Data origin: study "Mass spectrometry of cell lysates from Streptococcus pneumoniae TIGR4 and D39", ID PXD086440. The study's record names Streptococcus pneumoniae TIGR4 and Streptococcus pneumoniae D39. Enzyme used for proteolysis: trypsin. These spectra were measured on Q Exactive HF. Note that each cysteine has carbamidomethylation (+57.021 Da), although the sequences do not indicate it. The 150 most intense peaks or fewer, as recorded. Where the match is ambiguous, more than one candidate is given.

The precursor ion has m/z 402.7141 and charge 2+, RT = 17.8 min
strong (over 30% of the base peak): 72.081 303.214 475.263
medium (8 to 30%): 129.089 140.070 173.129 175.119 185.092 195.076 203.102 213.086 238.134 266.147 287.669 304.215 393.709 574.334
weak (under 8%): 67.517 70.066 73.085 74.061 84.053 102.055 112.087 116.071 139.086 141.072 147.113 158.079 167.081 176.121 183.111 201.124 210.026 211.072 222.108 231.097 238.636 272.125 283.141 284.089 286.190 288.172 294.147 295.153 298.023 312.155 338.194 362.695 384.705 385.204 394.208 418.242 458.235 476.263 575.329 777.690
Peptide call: ETVGDKR
Estimated probability: 0.99
Modifications: none; Share of listed intensity explained: 74%; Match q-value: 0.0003; Protein match: GMP synthase [glutamine-hydrolyzing] (guaA, Q04JQ8); Precursor neutral mass: 803.414 Da; Residues whose order the peaks leave open: none
What each peak is: y1 +R = 175.12, y2 +K = 303.21, y3 +D = 418.24, y4 +G = 475.26, y4++ = 238.13, y5 +V = 574.33, y5++ = 287.67, y6++ +T = 338.19, b2 +ET = 231.10, y2-NH3 = 286.19, y4-NH3 = 458.24, b2-H2O = 213.09, b3-H2O = 312.16, a1 = 102.06, a2 = 203.10, precursor-H2O++ = 393.71, internal TV-CO = 173.13, internal TV-H2O = 183.11, internal TV = 201.12, internal VGD = 272.13, imm. V = 72.08, imm. T = 74.06, imm. R-NH3 = 112.09, imm. V isotope = 73.09, y1 isotope = 176.12, y4++ isotope = 238.64, y5++ isotope = 288.17, y2 isotope = 304.22, precursor-H2O++ isotope = 394.21, y4 isotope = 476.26